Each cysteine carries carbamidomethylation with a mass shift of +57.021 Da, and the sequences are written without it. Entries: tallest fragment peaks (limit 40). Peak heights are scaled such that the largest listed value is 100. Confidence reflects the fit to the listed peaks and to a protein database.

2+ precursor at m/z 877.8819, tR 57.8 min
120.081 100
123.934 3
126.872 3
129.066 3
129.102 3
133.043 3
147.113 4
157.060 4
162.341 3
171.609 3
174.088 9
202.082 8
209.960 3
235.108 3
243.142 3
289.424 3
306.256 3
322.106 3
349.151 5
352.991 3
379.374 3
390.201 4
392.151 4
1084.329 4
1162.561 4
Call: NSFEDPCSLSVENEK
Estimated confidence: 90%
Close rivals: none close
Molecular formula: C72H111N19O30S; Monoisotopic mass: 1753.7465 Da; Mass error: +1.6 ppm; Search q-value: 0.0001; From protein: Mucin-5AC (MUC5AC, P98088); Taxon: Homo sapiens
Peaks accounted for:
120.081 100 imm F
123.934 3 unassigned
126.872 3 unassigned
129.066 3 unassigned
129.102 3 y1-H2O
133.043 3 imm C(cam)
147.113 4 y1
157.060 4 unassigned
162.341 3 unassigned
171.609 3 unassigned
174.088 9 a2
202.082 8 b2
209.960 3 unassigned
235.108 3 internal-SF
243.142 3 unassigned
289.424 3 unassigned
306.256 3 unassigned
322.106 3 unassigned
349.151 5 b3
352.991 3 unassigned
379.374 3 unassigned
390.201 4 y3
392.151 4 unassigned
1084.329 4 unassigned
1162.561 4 unassigned

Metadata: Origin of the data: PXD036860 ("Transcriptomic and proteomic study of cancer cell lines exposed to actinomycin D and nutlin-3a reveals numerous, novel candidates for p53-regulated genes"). Source species: Homo sapiens. Recorded for this sample: strain: A549; time: 48 h; medium: DMEM + 10% FBS 24 h, then serum-free DMEM 24 h. Cleaved with trypsin. Mass spectrometer: Q Exactive. Fragmentation method: HCD.